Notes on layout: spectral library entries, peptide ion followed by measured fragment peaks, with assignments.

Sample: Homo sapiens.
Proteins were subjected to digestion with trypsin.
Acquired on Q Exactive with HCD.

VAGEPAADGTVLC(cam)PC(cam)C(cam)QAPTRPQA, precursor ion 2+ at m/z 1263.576
pk 204.086 11
pk 240.134 9 "int(PAA)"
pk 274.091 9
pk 315.165 16 "y3+"
pk 355.160 42 "int(AGEP)"
pk 357.175 13 "b4+"
pk 366.138 8
pk 471.267 7 "y4+"
pk 495.220 9
pk 525.266 12 "b6+"
pk 594.288 11
pk 596.302 19 "b7+"
pk 612.299 11
pk 669.366 76 "y6+"
pk 711.329 16 "b8+"
pk 725.381 10
pk 740.404 23 "y7+"
pk 851.387 12 "b10-H2O+"
pk 869.395 15 "b10+"
pk 950.456 14 "b11-H2O+"
pk 968.466 17 "b11+"
pk 1028.494 8 "y9+"
pk 1063.541 8 "b12-H2O+"
pk 1076.991 10
pk 1081.550 15 "b12+"
pk 1085.495 33 "y20++"
pk 1085.995 72 "y20++ isotope"
pk 1241.581 16 "b13+"
pk 1265.624 11
pk 1285.576 100 "y11+"
pk 1445.606 60 "y12+"
pk 1558.691 40 "y13+"
pk 1559.692 45 "y13+ isotope"
pk 1657.764 13 "y14+"
pk 1658.761 17 "y14+ isotope"
pk 1815.827 14 "y16+"
pk 1816.832 17 "y16+ isotope"
pk 1930.866 9 "y17+"
pk 1931.862 14 "y17+ isotope"
pk 2002.896 8
P(correct): 99%